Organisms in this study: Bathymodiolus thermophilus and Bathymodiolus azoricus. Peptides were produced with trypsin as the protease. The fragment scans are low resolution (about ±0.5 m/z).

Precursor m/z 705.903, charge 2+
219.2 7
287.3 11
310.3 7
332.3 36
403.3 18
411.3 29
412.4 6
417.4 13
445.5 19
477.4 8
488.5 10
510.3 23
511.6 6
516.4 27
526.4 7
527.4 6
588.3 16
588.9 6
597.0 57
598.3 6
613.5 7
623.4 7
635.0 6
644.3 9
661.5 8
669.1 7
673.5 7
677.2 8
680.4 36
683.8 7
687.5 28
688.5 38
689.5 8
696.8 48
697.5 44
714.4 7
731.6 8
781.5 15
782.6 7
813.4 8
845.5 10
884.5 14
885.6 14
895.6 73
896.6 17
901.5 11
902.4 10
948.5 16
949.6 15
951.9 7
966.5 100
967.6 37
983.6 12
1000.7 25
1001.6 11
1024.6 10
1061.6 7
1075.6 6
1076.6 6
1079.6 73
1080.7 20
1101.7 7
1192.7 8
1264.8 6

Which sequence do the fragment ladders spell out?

Precursor neutral mass is 1409.791 Da (m/z 705.903, charge state 2+).

y series, reading in from the C-terminus, initial value water plus a proton (19.018):
y2 310.3: +291.3 = a gap consistent with K/Q + Y
y3 411.3: +101.0 = T
y4 510.3: +99.0 = V
y5 623.4: +113.1 = L/I
y6 680.4: +57.0 = G
y7 781.5: +101.1 = T
y8 895.6: +114.1 = N
y9 966.5: +70.9 = A
y10 1079.6: +113.1 = L/I
y11 1192.7: +113.1 = L/I
End of the y ladder to MH+: 218.1 = a gap consistent with A + F, or A + M(+15.99), or C + D, or M + S

b ladder, read from the N-terminal end, beginning with a proton (1.007):
b2 219.2: +218.2 = a gap consistent with A + F, or A + M(+15.99), or C + D, or M + S
b3 332.3: +113.1 = L/I
b4 445.5: +113.2 = L/I
b5 516.4: +70.9 = A
b7 731.6: +215.2 = a gap consistent with K/Q + S, or N + T
b9 901.5: +169.9 = a gap consistent with A + V, or G + L/I
b10 1000.7: +99.2 = V
b11 1101.7: +101.0 = T
b12 1264.8: +163.1 = Y
Remainder from the last b ion to MH+ minus water: 128.0 = K/Q

That gives (218.2 Da)LLANTGLVTY(K/Q); these steps do not settle the rest. Each L may be isoleucine.

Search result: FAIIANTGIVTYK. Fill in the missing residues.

The gap of 218.2 is FA, calculated 218.106.
Whole peptide: calculated 1409.792 Da, measured 1409.791.

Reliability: very strong
Fragment matches:
- 219.2: b2
- 310.3: y2
- 332.3: b3
- 411.3: y3
- 412.4: y3 13C
- 417.4: a4
- 445.5: b4
- 510.3: y4
- 516.4: b5
- 597.0: y11^2
- 613.5: b6-17
- 623.4: y5
- 680.4: y6
- 696.8: parent-18^2
- 714.4: b7-17
- 731.6: b7
- 781.5: y7
- 782.6: y7 13C
- 884.5: b9-17
- 895.6: y8
- 896.6: y8 13C
- 901.5: b9
- 948.5: y9-18
- 966.5: y9
- 967.6: y9 13C
- 983.6: b10-17
- 1000.7: b10
- 1001.6: b10 13C
- 1061.6: y10-18
- 1079.6: y10
- 1080.7: y10 13C
- 1101.7: b11
- 1192.7: y11
- 1264.8: b12